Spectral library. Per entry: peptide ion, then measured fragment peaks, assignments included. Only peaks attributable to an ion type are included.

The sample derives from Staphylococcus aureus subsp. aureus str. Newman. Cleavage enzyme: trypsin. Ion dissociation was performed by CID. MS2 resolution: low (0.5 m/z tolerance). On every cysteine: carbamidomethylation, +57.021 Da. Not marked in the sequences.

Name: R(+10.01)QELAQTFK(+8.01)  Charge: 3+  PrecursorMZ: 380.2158
155.14 8 y1
257.19 15 y4-H2O 2+
301.68 32 y5 2+
304.57 78 b5 2+
403.37 35 y3
404.32 5 y3 iso1
419.33 15 b7 2+
424.21 100 b3
483.99 21 b8-H2O 2+
513.37 27 y4-H2O
514.45 9 y4-H2O iso1
531.38 90 y4
532.40 6 y4 iso1
537.39 72 b4
602.39 89 y5
603.42 8 y5 iso1
608.48 25 b5
715.51 5 y6
Confidence in the match: near certain

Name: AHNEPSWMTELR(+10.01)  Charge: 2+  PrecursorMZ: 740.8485
209.15 3 b2
298.19 4 y2
305.24 4 b3-H2O
323.19 7 b3
424.28 5 a4
452.22 23 b4
528.39 6 y4
659.42 7 y5
705.32 24 y11 2+
731.74 25 precursor-H2O 2+
822.49 2 b7
845.67 6 y6
846.59 3 y6 iso1
932.70 3 y7
953.61 4 b8
1029.65 100 y8
1030.64 11 y8 iso1
1158.70 27 y9
1159.64 2 y9 iso1
1183.70 6 b10
1272.73 56 y10
1273.69 5 y10 iso1
Confidence in the match: near certain

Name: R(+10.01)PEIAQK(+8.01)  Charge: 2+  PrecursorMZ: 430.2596
155.21 8 y1
247.22 3 b2-NH3
264.18 5 b2
283.27 3 y2
354.25 5 y3
375.25 3 b3-H2O
393.25 14 b3
421.42 100 precursor-H2O 2+
467.38 9 y4
506.35 17 b4
577.43 40 b5
578.54 2 b5 iso1
596.46 3 y5
687.53 3 b6-H2O
693.49 11 y6
705.50 67 b6
706.47 16 b6 iso1
Confidence in the match: near certain